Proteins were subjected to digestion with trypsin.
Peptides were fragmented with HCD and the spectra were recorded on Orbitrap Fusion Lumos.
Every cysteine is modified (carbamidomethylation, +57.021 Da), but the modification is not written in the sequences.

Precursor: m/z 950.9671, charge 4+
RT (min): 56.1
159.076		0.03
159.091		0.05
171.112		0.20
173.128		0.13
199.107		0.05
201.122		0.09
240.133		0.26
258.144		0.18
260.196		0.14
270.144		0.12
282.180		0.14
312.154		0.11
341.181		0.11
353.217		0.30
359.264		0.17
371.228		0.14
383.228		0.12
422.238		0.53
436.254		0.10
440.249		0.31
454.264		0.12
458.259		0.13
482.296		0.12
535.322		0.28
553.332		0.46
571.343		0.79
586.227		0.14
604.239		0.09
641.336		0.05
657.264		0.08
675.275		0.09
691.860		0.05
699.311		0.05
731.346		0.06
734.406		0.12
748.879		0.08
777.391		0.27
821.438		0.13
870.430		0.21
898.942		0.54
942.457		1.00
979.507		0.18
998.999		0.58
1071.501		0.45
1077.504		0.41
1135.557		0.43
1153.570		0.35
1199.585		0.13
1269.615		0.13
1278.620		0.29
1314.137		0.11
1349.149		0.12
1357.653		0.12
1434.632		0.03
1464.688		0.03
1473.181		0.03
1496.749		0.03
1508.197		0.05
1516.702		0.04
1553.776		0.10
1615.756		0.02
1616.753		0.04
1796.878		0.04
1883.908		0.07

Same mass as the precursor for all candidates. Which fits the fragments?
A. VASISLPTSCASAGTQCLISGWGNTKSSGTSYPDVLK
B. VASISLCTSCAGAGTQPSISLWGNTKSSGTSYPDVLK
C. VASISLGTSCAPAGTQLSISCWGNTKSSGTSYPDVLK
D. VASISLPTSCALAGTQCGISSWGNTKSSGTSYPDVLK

The peptide is VASISLPTSCASAGTQCLISGWGNTKSSGTSYPDVLK (A). Count of matched b and y ions: 32 for A, 20 for B, 21 for C and 23 for D.

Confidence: 99%
Fragment annotation: y2 260.196; y3 359.264; y6 734.406; y7 821.438; y9 979.507; y11 1153.570; y12++ 641.336; y13++ 691.860; y14 1496.749; y14++ 748.879; y15 1553.776; y15++ 777.391; y16++ 870.430; y17 1796.878; y17++ 898.942; y18 1883.908; y18++ 942.457; y19++ 998.999; y21++ 1135.557; y22++ 1199.585; y24++ 1278.620; y25++ 1314.137; y26++ 1357.653; y28++ 1473.181; y29++ 1516.702; y31+++ 1077.504; b2 171.112; b3 258.144; b4 371.228; b5 458.259; b6 571.343; b32++ 1615.756; y24-H2O++ 1269.615; y26-NH3++ 1349.149; y29-NH3++ 1508.197; b3-H2O 240.133; b4-H2O 353.217; b5-H2O 440.249; b6-H2O 553.332; AS internal 159.076; SI-CO internal 173.128; PT internal 199.107; SI internal 201.122; PDV internal 312.154; PTSCAS internal 604.239; W immonium 159.091